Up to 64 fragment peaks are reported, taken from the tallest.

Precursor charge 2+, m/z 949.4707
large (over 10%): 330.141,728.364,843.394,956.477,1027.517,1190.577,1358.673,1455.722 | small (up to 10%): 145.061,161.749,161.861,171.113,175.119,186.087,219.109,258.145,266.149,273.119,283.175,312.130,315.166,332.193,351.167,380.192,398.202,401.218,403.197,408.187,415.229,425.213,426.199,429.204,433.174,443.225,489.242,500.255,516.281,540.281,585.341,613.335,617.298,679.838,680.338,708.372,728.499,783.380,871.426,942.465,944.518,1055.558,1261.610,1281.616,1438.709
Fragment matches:
- y13²⁺, 728.364
- y13, 1455.722
- y7, 843.394
- y12, 1358.673
- y9, 1027.517
- y8, 956.477
- int. GSGQ, 330.141
- y10, 1190.577
- b5, 443.225
- int. PPAYAL, 613.335
- y1, 175.119
- a5, 415.229
- y2-NH3, 273.119
- y5, 617.298
- b5-H2O, 425.213
- b5-NH3, 426.199
- y11, 1261.610
- int. GQ, 186.087
- b11, 1055.558
- b6, 540.281
- b8, 708.372
- b10, 942.465
- y4, 489.242
- int. PPA, 266.149
- y12²⁺ iso1, 680.338
- y12²⁺, 679.838
- b3, 258.145
- b9, 871.426
- int. GS, 145.061
- int. PAYAL, 516.281
- b2, 171.113
- b4, 315.166
- int. PAYA, 403.197
- int. GQPP, 380.192
- y14-H2O²⁺, 783.380
Proposed sequence: IGSGQPPAYALPEQQADR, 0.99
Molecular formula: C82H128N24O28 | Precursor mass error: -3.2 ppm | Intensity explained: 86% | Cleavages seen: 13 of 17 | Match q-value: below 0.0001 | Species: Paracoccus denitrificans | Neutral mass: 1896.927 Da | Stretches of unproven order: I1-G2, P12-E13, Q15-D17

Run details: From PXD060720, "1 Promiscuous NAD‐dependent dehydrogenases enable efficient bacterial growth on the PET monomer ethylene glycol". Taxon: Paracoccus denitrificans SD1. Sample details: material: cells. The digest was prepared with trypsin. Instrument: Orbitrap Exploris 480; fragmentation: HCD.